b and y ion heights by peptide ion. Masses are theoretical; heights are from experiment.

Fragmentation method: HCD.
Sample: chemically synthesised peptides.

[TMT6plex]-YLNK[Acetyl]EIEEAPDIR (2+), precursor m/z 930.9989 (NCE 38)
175.1190 = 22% = y1
288.2030 = 100% = y2
393.2336 = 22% = b1
415.2061 = 1% = y7++
500.2827 = 4% = y4
506.3176 = 8% = b2
571.3198 = 8% = y5
620.3605 = 5% = b3
700.3624 = 3% = y6
790.4661 = 4% = b4
829.4050 = 1% = y7
919.5087 = 7% = b5
942.4891 = 2% = y8
1032.5928 = 2% = b6
1161.6353 = 2% = b7
1290.6779 = 1% = b8

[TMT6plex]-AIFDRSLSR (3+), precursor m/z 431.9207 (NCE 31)
175.1190 = 41% = y1
262.1510 = 12% = y2
301.2073 = 33% = b1
309.6877 = 100% = y5++
367.2012 = 3% = y6++
375.2350 = 21% = y3
414.2914 = 64% = b2
416.7476 = 22% = b5++
440.7354 = 9% = y7++
460.2636 = 18% = b6++
462.2671 = 64% = y4
497.2774 = 17% = y8++
516.8056 = 14% = b7++
560.3217 = 37% = b8++
561.3598 = 25% = b3
676.3867 = 63% = b4

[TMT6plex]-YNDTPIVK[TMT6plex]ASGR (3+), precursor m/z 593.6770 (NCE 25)
175.1190 = 4% = y1
390.2096 = 2% = y4
393.2336 = 2% = b1
423.7716 = 1% = y6++
528.8400 = 5% = y8++
579.3638 = 100% = y9++
622.3034 = 52% = b3
636.8773 = 1% = y10++
693.8987 = 5% = y11++
695.4108 = 5% = b8++
723.3511 = 6% = b4
730.9293 = 3% = b9++
747.4675 = 1% = y5
774.4453 = 3% = b10++
802.9561 = 7% = b11++
846.5359 = 2% = y6
933.4879 = 2% = b6
1056.6727 = 1% = y8

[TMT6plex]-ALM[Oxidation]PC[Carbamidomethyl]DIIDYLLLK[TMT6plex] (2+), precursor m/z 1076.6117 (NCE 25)
301.2073 = 22% = b1
376.2757 = 100% = y1
414.2914 = 37% = b2
489.3598 = 31% = y2
561.3268 = 94% = b3
602.4438 = 27% = y3
715.5280 = 9% = y4
796.4520 = 9% = y11++
818.4102 = 4% = b5
878.5912 = 77% = y5
933.4371 = 45% = b6
993.6182 = 16% = y6
1046.5212 = 10% = b7
1106.7023 = 16% = y7
1159.6052 = 12% = b8
1219.7864 = 48% = y8
1274.6322 = 56% = b9
1334.8132 = 7% = y9
1437.6956 = 5% = b10
1494.8439 = 3% = y10
1550.7797 = 11% = b11
1591.8967 = 74% = y11
1663.8636 = 12% = b12
1738.9321 = 11% = y12
1852.0161 = 5% = y13

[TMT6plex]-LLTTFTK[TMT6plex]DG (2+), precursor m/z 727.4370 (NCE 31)
343.2543 = 59% = b1
456.3383 = 39% = b2
548.3242 = 8% = y3
557.3860 = 18% = b3
632.4075 = 20% = b7++
649.3718 = 15% = y4
658.4337 = 10% = b4
689.9210 = 100% = b8++
796.4402 = 12% = y5
805.5021 = 7% = b5
897.4879 = 14% = y6
906.5498 = 4% = b6
998.5356 = 24% = y7
1111.6196 = 25% = y8

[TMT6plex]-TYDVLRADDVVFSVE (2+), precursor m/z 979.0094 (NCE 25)
148.0604 = 7% = y1
247.1288 = 21% = y2
331.2179 = 13% = b1
334.1609 = 13% = y3
481.2293 = 25% = y4
494.2812 = 7% = b2
524.8030 = 2% = b7++
580.2977 = 8% = y5
582.3165 = 49% = b8++
609.3082 = 72% = b3
639.8300 = 77% = b9++
679.3661 = 6% = y6
689.3642 = 21% = b10++
708.3766 = 7% = b4
738.8984 = 68% = b11++
794.3931 = 4% = y7
812.4326 = 81% = b12++
821.4606 = 5% = b5
855.9487 = 100% = b13++
905.4828 = 93% = b14++
1163.6259 = 8% = b8
1278.6527 = 6% = b9
1348.7107 = 16% = y12
1377.7212 = 5% = b10
1476.7896 = 7% = b11

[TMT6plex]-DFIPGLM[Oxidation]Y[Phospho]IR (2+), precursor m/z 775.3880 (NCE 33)
175.1190 = 20% = y1
288.2030 = 3% = y2
345.1971 = 33% = b1
473.2168 = 2% = y7++
492.2656 = 50% = b2
531.2327 = 3% = y3
605.3496 = 100% = b3
678.2681 = 2% = y4
759.4238 = 6% = b5
848.3736 = 3% = y6
872.5079 = 9% = b6
945.4264 = 44% = y7
1019.5433 = 2% = b7
1058.5104 = 3% = y8
1205.5789 = 4% = y9
1262.5730 = 1% = b8
1375.6571 = 3% = b9

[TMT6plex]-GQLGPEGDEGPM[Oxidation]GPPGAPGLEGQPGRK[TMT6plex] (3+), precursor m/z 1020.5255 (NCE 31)
343.7292 = 40% = y4++
376.2757 = 10% = y1
415.2502 = 30% = b2
436.2692 = 60% = y6++
528.3343 = 40% = b3
585.3558 = 30% = b4
634.3696 = 90% = y10++
669.8882 = 10% = y11++
686.4510 = 20% = y4
746.9253 = 10% = y13++
795.4517 = 70% = y14++
811.4511 = 40% = b6
823.9624 = 50% = y15++
871.5311 = 20% = y6
946.0065 = 20% = y17++
974.5172 = 40% = y18++
983.4995 = 90% = b8
1039.0386 = 40% = y19++
1112.5421 = 50% = b9
1125.0627 = 10% = y21++
1169.5636 = 50% = b10
1266.6163 = 20% = b11
1267.7321 = 100% = y10
1413.6517 = 20% = b12
1470.6732 = 30% = b13
1492.8434 = 20% = y13
1589.8961 = 10% = y14
1792.8373 = 10% = b17

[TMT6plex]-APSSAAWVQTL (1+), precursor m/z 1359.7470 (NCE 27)
301.2073 = 22% = b1
361.2082 = 2% = y3
398.2601 = 3% = b2
485.2921 = 7% = b3
572.3242 = 10% = b4
643.3613 = 28% = b5
646.3559 = 2% = y5
714.3984 = 60% = b6
900.4777 = 82% = b7
999.5461 = 100% = b8
1059.5470 = 43% = y10
1127.6046 = 53% = b9
1228.6523 = 34% = b10

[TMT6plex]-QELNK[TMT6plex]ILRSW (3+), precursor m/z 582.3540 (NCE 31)
205.0972 = 17% = y1
292.1292 = 23% = y2
358.2288 = 19% = b1
448.2303 = 5% = y3
487.2714 = 36% = b2
536.3318 = 75% = b5++
561.3143 = 10% = y4
573.3533 = 12% = y7++
592.8738 = 100% = b6++
600.3555 = 9% = b3
629.8953 = 53% = y8++
649.4158 = 65% = b7++
674.3984 = 7% = y5
694.4166 = 43% = y9++
714.3984 = 9% = b4

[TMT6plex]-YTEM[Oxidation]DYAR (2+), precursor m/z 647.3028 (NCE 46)
175.1190 = 97% = y1
246.1561 = 14% = y2
393.2336 = 37% = b1
409.2194 = 100% = y3
494.2812 = 28% = b2
524.2463 = 14% = y4
623.3238 = 41% = b3
885.3862 = 3% = b5

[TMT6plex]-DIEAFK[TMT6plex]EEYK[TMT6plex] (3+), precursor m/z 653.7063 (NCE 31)
345.1971 = 50% = b1
376.2757 = 26% = y1
458.2812 = 17% = b2
539.3391 = 50% = y2
577.8447 = 29% = y5++
581.8472 = 52% = b6++
587.3238 = 41% = b3
646.3685 = 78% = b7++
651.3789 = 41% = y6++
668.3817 = 37% = y3
686.8975 = 100% = y7++
710.8898 = 92% = b8++
751.4188 = 46% = y8++
792.4215 = 29% = b9++
797.4243 = 23% = y4
805.4293 = 10% = b5
807.9608 = 84% = y9++

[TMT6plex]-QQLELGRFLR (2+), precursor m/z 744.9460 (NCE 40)
175.1190 = 100% = y1
288.2030 = 13% = y2
358.2288 = 63% = b1
435.2714 = 13% = y3
486.2874 = 54% = b2
527.8140 = 24% = b7++
566.3353 = 3% = y9++
591.3726 = 5% = y4
599.3714 = 33% = b3
601.3481 = 9% = b8++
648.3940 = 6% = y5
657.8902 = 9% = b9++
728.4140 = 76% = b4
761.4781 = 12% = y6
841.4981 = 22% = b5
890.5207 = 3% = y7
898.5195 = 16% = b6
1003.6047 = 8% = y8
1054.6206 = 8% = b7
1131.6633 = 8% = y9
1201.6891 = 3% = b8
1314.7732 = 41% = b9